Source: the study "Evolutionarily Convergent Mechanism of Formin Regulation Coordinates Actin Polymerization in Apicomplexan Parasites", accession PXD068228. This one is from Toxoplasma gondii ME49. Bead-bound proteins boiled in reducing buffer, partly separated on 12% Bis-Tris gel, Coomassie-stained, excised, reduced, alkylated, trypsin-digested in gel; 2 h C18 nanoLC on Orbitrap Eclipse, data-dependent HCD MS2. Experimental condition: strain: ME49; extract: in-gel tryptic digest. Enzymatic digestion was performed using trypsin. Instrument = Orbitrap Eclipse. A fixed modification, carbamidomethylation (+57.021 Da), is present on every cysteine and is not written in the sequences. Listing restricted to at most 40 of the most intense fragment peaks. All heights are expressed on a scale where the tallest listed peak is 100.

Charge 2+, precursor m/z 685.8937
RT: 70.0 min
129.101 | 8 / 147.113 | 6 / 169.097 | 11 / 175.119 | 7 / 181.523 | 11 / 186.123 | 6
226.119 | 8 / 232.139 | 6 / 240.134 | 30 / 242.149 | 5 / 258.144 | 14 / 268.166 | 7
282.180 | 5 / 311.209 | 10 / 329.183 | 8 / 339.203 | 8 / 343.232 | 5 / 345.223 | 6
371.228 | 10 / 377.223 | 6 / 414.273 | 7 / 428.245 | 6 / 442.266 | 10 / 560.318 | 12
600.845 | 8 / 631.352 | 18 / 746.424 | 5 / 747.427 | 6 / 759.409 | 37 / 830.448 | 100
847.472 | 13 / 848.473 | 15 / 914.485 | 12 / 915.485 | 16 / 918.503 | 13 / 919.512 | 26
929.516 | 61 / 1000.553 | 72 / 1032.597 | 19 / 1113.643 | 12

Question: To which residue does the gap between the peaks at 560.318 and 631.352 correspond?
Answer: A residue mass of 71.037, that of alanine (A), matches the observed gap of 71.034.

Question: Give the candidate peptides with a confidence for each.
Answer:
- GSLLAVAQASQLGR (near certain)

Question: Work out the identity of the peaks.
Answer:
  175.119 y1
  232.139 y2
  240.134 b3-H2O
  242.149 int. QL
  258.144 b3
  329.183 int. SQL
  343.232 a4
  345.223 y3
  371.228 b4
  414.273 a5
  442.266 b5
  560.318 y5
  631.352 y6
  759.409 y7
  830.448 y8
  929.516 y9
  1000.553 y10
  1113.643 y11

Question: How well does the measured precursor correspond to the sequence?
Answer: From the calculated m/z, 685.8912, an error of +3.7 ppm follows.

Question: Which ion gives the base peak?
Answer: Ion y8 is the peak at m/z 830.448: the last 8 residues (AQASQLGR), charge 1+.